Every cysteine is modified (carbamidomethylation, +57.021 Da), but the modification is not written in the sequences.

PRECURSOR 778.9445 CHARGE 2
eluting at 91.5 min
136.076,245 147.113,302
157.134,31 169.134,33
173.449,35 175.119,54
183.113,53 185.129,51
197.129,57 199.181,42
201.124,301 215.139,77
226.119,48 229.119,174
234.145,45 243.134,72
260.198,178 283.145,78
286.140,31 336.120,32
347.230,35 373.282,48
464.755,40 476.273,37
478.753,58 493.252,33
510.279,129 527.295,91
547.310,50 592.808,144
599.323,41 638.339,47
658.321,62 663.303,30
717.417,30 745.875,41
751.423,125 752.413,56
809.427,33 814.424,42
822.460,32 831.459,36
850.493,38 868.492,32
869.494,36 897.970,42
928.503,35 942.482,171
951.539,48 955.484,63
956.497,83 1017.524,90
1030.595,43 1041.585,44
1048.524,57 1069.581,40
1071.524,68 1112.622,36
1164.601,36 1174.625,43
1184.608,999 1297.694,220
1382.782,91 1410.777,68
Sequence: IEQRPQGFLDIIK (prob. 0.99)
Chemical formula: C71H117N19O20
Monoisotopic mass: 1555.8722 Da
Precursor mass error: +1.4 ppm
Explained intensity: 59%
Cleavages seen: 9 of 12
Organism: Fusobacterium nucleatum
Measured neutral mass: 1555.874 Da
Fragment matches:
136.076,245 [none] 147.113,302 [y1]
157.134,31 [none] 169.134,33 [none]
173.449,35 [none] 175.119,54 [none]
183.113,53 [none] 185.129,51 [none]
197.129,57 [none] 199.181,42 [none]
201.124,301 [int LD-CO] 215.139,77 [a2]
226.119,48 [int PQ] 229.119,174 [int LD]
234.145,45 [none] 243.134,72 [b2]
260.198,178 [y2] 283.145,78 [none]
286.140,31 [none] 336.120,32 [none]
347.230,35 [none] 373.282,48 [y3]
464.755,40 [none] 476.273,37 [none]
478.753,58 [b8++] 493.252,33 [none]
510.279,129 [none] 527.295,91 [b4]
547.310,50 [none] 592.808,144 [b10++]
599.323,41 [none] 638.339,47 [none]
658.321,62 [int PQGFLD] 663.303,30 [none]
717.417,30 [none] 745.875,41 [none]
751.423,125 [none] 752.413,56 [b6]
809.427,33 [b7] 814.424,42 [none]
822.460,32 [none] 831.459,36 [none]
850.493,38 [none] 868.492,32 [none]
869.494,36 [none] 897.970,42 [none]
928.503,35 [a8] 942.482,171 [none]
951.539,48 [none] 955.484,63 [none]
956.497,83 [b8] 1017.524,90 [none]
1030.595,43 [y9] 1041.585,44 [a9]
1048.524,57 [none] 1069.581,40 [b9]
1071.524,68 [none] 1112.622,36 [none]
1164.601,36 [none] 1174.625,43 [none]
1184.608,999 [b10] 1297.694,220 [b11]
1382.782,91 [a12] 1410.777,68 [b12]
Probable second peptide in the scan: GSPWDLDRMDGGVTVLQPHTR (3+, m/z 779.72): y1 175.119, y4 510.279, y5 638.339, y6 751.423, y7 850.493, y8 951.539

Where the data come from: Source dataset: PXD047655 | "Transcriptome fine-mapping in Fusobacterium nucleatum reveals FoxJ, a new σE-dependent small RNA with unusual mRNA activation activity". Material from Fusobacterium nucleatum subsp. nucleatum ATCC 23726 was analysed. Experimental condition: strain: ATCC 23726; material: cells; genome: NZ_CP028109.1. The peptides result from digestion with trypsin. Spectra were recorded on Orbitrap Fusion using HCD fragmentation.